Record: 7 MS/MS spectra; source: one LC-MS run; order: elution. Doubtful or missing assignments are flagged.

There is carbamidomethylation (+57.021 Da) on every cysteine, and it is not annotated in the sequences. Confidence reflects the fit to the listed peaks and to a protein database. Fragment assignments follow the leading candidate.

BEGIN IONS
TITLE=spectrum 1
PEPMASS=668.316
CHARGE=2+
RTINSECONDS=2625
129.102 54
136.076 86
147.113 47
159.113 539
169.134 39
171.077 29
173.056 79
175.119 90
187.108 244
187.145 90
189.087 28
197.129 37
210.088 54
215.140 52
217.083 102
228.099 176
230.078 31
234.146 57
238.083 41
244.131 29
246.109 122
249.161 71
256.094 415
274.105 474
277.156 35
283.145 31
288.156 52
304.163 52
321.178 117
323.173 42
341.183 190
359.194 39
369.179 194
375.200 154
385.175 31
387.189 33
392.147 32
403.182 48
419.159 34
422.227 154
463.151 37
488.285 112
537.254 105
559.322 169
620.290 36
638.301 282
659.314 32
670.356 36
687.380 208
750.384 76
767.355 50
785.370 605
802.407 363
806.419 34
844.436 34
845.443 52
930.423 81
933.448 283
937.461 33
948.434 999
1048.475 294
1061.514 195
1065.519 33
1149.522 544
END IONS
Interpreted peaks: 147.11 (y1 +K), 422.23 (y4 +SST), 537.25 (y5 +D), 638.30 (y6 +T), 785.37 (y7 +F), 948.43 (y8 +Y), 1061.51 (y9 +I), 173.06 (b2 +DG), 274.11 (b3 +T), 387.19 (b4 +I), 129.10 (y1-H2O), 620.29 (y6-H2O), 767.36 (y7-H2O), 930.42 (y8-H2O), 256.09 (b3-H2O), 369.18 (b4-H2O), 246.11 (a3), 359.19 (a4), 171.08 (ST-H2O internal), 187.15 (TI-CO internal), 189.09 (ST internal), 197.13 (TI-H2O internal), 215.14 (TI internal), 217.08 (TD internal), 249.16 (IY-CO internal), 277.16 (IY internal), 136.08 (Y immonium)
Candidate sequences:
1. DGTIYFTDSSTK as its M+1 isotope | almost certain
Modified residues: none
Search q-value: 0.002
Neutral mass: 1334.617 Da (M+1 peak)

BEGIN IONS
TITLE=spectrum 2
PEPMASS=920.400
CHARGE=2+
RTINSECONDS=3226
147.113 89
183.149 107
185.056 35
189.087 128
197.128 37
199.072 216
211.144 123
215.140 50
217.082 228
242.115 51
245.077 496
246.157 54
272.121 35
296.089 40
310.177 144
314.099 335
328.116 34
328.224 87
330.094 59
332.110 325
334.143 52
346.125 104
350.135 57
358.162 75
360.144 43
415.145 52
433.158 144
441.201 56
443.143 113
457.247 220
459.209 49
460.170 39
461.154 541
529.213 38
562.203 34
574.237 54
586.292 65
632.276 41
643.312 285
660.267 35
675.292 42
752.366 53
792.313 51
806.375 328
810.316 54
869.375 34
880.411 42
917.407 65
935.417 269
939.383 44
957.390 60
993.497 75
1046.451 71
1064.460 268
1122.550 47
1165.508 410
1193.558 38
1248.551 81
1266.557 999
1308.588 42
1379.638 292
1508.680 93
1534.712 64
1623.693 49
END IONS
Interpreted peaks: 147.11 (y1 +K), 310.18 (y2 +Y), 457.25 (y3 +F), 586.29 (y4 +E), 1165.51 (y9), 1266.56 (y10 +T), 1379.64 (y11 +I), 1508.68 (y12 +E), 1623.69 (y13 +D), 217.08 (b2 +N[Deamidated]T), 332.11 (b3 +D), 461.15 (b4 +E), 574.24 (b5 +I), 675.29 (b6 +T), 1248.55 (y10-H2O), 199.07 (b2-H2O), 314.10 (b3-H2O), 443.14 (b4-H2O), 189.09 (a2), 433.16 (a4), 197.13 (IT-H2O internal), 215.14 (IT internal), 245.08 (DE internal), 328.12 (TDE-H2O internal), 346.13 (TDE internal), 358.16 (DEI internal), 459.21 (TDEI internal)
Candidate sequences:
1. N[Deamidated]TDEITSEEYAEFYK | almost certain
Modified residues: deamidation on N1
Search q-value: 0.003
Neutral mass: 1838.785 Da

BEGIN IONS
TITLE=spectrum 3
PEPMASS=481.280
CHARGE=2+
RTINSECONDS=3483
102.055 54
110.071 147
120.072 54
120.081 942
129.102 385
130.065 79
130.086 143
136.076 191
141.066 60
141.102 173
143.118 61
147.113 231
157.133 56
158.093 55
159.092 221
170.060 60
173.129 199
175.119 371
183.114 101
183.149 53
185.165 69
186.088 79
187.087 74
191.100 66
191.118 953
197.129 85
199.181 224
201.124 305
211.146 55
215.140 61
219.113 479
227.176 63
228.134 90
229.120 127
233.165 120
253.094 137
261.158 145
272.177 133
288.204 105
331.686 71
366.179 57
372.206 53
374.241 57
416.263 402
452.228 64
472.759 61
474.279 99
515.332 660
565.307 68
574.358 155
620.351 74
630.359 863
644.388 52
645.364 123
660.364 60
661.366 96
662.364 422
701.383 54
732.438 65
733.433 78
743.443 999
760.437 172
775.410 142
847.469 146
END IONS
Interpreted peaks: 147.11 (y1 +K), 261.16 (y2 +N), 374.24 (y3 +I), 574.36 (y5 +SL), 760.44 (y6 +W), 847.47 (y7 +S), 201.12 (b2 +LS), 129.10 (y1-H2O), 130.09 (y1-NH3), 372.21 (y6-NH3 2+), 183.11 (b2-H2O), 173.13 (a2), 159.09 (W immonium)
Candidate sequences:
1. LSWSLINK as its M+1 isotope | almost certain
Modified residues: none
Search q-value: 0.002
Neutral mass: 960.545 Da (M+1 peak)

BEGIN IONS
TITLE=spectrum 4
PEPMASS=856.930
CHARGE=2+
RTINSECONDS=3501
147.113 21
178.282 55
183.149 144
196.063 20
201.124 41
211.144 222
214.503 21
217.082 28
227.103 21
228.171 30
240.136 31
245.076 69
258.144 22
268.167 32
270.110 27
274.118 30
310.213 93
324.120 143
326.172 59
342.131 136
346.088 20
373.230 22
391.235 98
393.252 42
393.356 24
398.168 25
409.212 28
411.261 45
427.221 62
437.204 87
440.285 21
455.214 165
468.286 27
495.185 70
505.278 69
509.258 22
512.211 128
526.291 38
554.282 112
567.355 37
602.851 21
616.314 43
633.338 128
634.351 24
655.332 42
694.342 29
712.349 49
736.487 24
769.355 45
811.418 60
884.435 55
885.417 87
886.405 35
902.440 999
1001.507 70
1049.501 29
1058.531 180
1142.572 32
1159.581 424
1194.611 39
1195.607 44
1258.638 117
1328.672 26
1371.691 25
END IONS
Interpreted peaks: 147.11 (y1 +K), 391.24 (y3 +PF), 505.28 (y4 +N), 633.34 (y5 +Q), 902.44 (y8 +PGN[Deamidated]), 1001.51 (y9 +V), 1058.53 (y10 +G), 1159.58 (y11 +T), 1258.64 (y12 +V), 245.08 (b2 +ED), 342.13 (b3 +P), 455.21 (b4 +L), 554.28 (b5 +V), 655.33 (b6 +T), 712.35 (b7 +G), 811.42 (b8 +V), 616.31 (y5-NH3), 885.42 (y8-NH3), 324.12 (b3-H2O), 437.20 (b4-H2O), 694.34 (b7-H2O), 217.08 (a2), 427.22 (a4), 526.29 (a5), 183.15 (PL-CO internal), 201.12 (VT internal), 211.14 (PL internal), 240.14 (VTG-H2O internal), 258.14 (VTG internal), 270.11 (PGN[Deamidated] internal), 310.21 (PLV internal), 326.17 (DPL internal), 398.17 (PGN[Deamidated]Q internal), 411.26 (PLVT internal), 468.29 (PLVTG internal), 512.21 (PGN[Deamidated]QN internal), 567.36 (PLVTGV internal)
Candidate sequences:
1. EDPLVTGVPGN[Deamidated]QNPFK | almost certain
Modified residues: deamidation on N11
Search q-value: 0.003
Neutral mass: 1711.845 Da

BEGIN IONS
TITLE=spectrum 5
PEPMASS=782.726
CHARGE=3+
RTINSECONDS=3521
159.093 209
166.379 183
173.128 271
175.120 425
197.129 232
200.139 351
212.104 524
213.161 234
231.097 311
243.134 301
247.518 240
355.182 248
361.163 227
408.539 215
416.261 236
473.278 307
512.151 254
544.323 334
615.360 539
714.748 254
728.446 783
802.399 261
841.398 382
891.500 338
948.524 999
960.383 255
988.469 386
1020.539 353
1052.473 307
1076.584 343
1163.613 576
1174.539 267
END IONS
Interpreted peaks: 175.12 (y1 +R), 416.26 (y4 +VAA), 544.32 (y5 +Q), 615.36 (y6 +A), 728.45 (y7 +L), 891.50 (y8 +Y), 948.52 (y9 +G), 1076.58 (y10 +Q), 1163.61 (y11 +S), 841.40 (b8), 200.14 (a2), 212.10 (PN internal)
Candidate sequences:
1. NIKDDPASPNMSQGYLAQVAAR | highly likely
Modified residues: none
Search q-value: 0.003
Neutral mass: 2345.156 Da
Specificity: one end was not made by the enzyme

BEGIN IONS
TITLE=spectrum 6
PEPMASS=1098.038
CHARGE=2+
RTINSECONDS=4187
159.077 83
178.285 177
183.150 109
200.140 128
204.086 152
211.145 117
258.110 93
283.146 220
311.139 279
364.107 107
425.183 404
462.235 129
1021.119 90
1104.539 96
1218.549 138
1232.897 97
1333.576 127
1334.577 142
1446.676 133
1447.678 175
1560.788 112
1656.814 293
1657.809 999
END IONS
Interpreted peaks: 1218.55 (y11), 1333.58 (y12 +D), 1446.68 (y13 +I), 1656.81 (y15 +PI), 311.14 (b2 +FY), 425.18 (b3 +N), 283.15 (a2), 1334.58 (y12 iso1), 1447.68 (y13 iso1), 1657.81 (y15 iso1)
Candidate sequences:
1. FYNIPIIDDDEGQAVSELR as its M+1 isotope | more likely than not
2. FYNIPIIDDDEGQ[Deamidated]AVSELR | less likely
Either deamidation, or the instrument picked a heavier isotope.
Neutral mass: 2194.061 Da (M+1 peak)

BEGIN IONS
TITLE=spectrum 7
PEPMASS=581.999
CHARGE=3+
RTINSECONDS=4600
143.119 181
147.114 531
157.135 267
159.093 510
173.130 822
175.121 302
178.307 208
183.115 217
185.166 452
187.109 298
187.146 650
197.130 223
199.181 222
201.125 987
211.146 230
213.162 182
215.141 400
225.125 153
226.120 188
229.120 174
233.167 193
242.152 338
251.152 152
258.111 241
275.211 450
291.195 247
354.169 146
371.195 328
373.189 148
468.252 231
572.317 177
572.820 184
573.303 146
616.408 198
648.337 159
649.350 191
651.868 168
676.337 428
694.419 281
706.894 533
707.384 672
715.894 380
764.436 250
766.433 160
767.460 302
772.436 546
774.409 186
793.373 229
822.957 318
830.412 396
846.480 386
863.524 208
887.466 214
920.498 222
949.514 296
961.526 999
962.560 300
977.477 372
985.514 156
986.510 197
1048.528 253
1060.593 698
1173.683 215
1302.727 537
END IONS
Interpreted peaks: 147.11 (y1 +K), 173.13 (y3 2+ +VV), 1060.59 (y10), 1173.68 (y11 +L), 229.12 (b2 +VE), 649.35 (b12 2+), 215.14 (y4-NH3 2+), 201.13 (a2)
Candidate sequences:
1. VEVELLGTKCPATVVK as its M+1 isotope | more likely than not
Neutral mass: 1742.975 Da (M+1 peak)

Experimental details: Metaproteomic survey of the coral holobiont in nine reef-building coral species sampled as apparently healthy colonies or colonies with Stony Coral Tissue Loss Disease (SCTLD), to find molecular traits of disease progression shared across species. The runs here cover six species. Proteins were subjected to digestion with trypsin. The mass spectrometer used for acquisition was Orbitrap Fusion Lumos.